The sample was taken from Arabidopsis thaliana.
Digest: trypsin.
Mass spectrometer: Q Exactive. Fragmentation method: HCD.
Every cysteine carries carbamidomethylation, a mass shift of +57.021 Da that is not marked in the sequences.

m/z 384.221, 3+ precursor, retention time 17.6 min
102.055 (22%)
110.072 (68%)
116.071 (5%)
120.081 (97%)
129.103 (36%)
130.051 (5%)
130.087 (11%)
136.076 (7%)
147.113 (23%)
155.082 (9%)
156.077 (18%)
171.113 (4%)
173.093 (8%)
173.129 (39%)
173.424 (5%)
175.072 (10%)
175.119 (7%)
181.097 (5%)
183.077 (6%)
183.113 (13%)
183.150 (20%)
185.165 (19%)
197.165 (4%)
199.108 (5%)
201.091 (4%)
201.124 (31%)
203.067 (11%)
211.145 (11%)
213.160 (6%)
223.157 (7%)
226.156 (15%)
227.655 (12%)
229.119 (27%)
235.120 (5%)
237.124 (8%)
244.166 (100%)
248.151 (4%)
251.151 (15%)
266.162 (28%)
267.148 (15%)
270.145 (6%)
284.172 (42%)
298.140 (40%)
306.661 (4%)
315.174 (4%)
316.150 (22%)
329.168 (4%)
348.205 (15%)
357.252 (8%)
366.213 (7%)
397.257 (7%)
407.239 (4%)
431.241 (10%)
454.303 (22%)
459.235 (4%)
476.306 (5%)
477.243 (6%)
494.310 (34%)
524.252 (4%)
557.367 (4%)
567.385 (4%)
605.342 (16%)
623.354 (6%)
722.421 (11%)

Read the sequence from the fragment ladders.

The precursor is at m/z 384.221, its charge is 3+, and its neutral mass is 1149.641 Da.

The y-ion series, read from the C-terminus, with a start of 19.018 (water plus a proton):
y1 147.113: +128.095 = K
y2 284.172: +137.059 = H
y3 397.257: +113.085 = L/I
y4 494.310: +97.053 = P
y5 623.354: +129.044 = E
y6 722.421: +99.067 = V
From the final y ion to the whole peptide (MH+): 428.23 = unidentified residues

b series (read from the N-terminus; start 1.007, a proton):
b2 229.119: +228.112 = maybe D + L/I, or E + V, or M + P; order not shown
b3 316.150: +87.031 = S

From b 316.150, y 722.421 and the neutral mass: 113.08 = L/I

Combined: <228.112>SLVEPLHK. These steps give only the mass of each gap. L = Leu or Ile.

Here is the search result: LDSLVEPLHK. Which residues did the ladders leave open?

Gap 228.112 -> LD (228.111)
Calculated mass 1149.639 Da; observed 1149.641 Da.

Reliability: confident
Peak assignments: 102.06 imm E; 110.07 imm H; 129.10 y1-H2O; 130.09 y1-NH3; 147.11 y1; 201.12 a2; 229.12 b2; 266.16 y2-H2O; 267.15 y2-NH3; 284.17 y2; 298.14 b3-H2O; 316.15 b3; 348.21 int PLH; 397.26 y3; 477.24 int EPLH; 494.31 y4; 605.34 y5-H2O; 623.35 y5; 722.42 y6